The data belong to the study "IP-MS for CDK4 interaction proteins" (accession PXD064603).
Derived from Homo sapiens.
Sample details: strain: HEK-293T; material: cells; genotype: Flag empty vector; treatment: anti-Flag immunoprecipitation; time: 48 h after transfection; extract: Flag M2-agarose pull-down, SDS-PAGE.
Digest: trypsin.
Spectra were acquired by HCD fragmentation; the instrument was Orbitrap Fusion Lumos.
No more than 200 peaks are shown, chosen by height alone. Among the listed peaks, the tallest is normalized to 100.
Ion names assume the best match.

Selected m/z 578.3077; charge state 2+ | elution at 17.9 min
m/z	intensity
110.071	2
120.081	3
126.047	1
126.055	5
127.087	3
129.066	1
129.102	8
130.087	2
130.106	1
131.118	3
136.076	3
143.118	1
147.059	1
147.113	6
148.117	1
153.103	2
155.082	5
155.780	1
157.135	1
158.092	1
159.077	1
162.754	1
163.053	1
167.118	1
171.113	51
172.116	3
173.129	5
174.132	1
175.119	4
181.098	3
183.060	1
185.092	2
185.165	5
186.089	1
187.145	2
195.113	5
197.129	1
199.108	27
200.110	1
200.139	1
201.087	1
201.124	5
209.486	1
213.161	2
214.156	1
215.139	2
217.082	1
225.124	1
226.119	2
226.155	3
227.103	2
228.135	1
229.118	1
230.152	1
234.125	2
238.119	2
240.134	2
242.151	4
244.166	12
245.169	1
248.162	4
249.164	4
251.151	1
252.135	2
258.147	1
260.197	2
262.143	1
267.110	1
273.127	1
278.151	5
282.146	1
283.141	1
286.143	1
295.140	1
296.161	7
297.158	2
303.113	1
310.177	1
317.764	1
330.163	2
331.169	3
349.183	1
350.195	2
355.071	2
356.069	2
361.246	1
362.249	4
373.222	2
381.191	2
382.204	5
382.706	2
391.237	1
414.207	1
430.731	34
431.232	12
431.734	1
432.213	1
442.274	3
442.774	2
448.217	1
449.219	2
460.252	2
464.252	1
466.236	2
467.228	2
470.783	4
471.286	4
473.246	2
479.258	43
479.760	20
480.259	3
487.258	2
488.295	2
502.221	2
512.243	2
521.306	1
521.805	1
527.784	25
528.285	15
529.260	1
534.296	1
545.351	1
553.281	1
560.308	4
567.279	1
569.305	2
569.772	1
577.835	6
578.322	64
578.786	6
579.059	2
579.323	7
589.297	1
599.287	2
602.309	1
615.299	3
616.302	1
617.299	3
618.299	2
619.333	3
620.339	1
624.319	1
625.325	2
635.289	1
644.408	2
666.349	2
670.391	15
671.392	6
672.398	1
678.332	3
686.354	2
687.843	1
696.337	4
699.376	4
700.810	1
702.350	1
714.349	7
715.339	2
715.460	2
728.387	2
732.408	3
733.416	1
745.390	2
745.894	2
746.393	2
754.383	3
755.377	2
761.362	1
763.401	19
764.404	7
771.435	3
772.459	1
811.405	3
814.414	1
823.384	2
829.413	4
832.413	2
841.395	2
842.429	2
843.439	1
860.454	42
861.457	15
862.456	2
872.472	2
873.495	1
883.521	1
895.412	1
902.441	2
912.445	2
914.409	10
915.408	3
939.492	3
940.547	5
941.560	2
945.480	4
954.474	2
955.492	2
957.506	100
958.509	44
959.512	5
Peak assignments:
m/z 147.113: y1
m/z 244.166: y2
m/z 391.237: y3
m/z 666.349: y6
m/z 763.401: y7
m/z 382.204: y7++
m/z 860.454: y8
m/z 430.731: y8++
m/z 957.506: y9
m/z 479.258: y9++
m/z 527.784: y10++
m/z 199.108: b2
m/z 296.161: b3
m/z 912.445: b9
m/z 129.102: y1-H2O
m/z 130.087: y1-NH3
m/z 226.155: y2-H2O
m/z 373.222: y3-H2O
m/z 745.390: y7-H2O
m/z 939.492: y9-H2O
m/z 181.098: b2-H2O
m/z 278.151: b3-H2O
m/z 171.113: a2
m/z 569.305: p-H2O++
m/z 167.118: internal PP-CO
m/z 185.092: internal PS
m/z 195.113: internal PP
m/z 282.146: internal PPS
m/z 567.279: internal PPPSST
m/z 617.299: internal PPSSTF
m/z 120.081: imm F
m/z 130.106: y1-H2O isotope
m/z 148.117: y1 isotope
m/z 172.116: a2 isotope
m/z 200.110: b2 isotope
m/z 245.169: y2 isotope
m/z 382.706: y7++ isotope
m/z 431.232: y8++ isotope
m/z 431.734: y8++ 2nd isotope
m/z 479.760: y9++ isotope
m/z 480.259: y9++ 2nd isotope
m/z 528.285: y10++ isotope
m/z 618.299: internal PPSSTF isotope
m/z 746.393: y7-H2O isotope
m/z 764.404: y7 isotope
m/z 861.457: y8 isotope
m/z 862.456: y8 2nd isotope
m/z 958.509: y9 isotope
m/z 959.512: y9 2nd isotope
Top candidate: TPPPPSSTFPK
Confidence: 0.99
Mods: none
Calculated mass: 1154.5972 Da
Precursor error: +3.2 ppm
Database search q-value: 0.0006
Protein's organism: Homo sapiens
Neutral mass: 1154.601 Da
Order taken from the database: S6-T8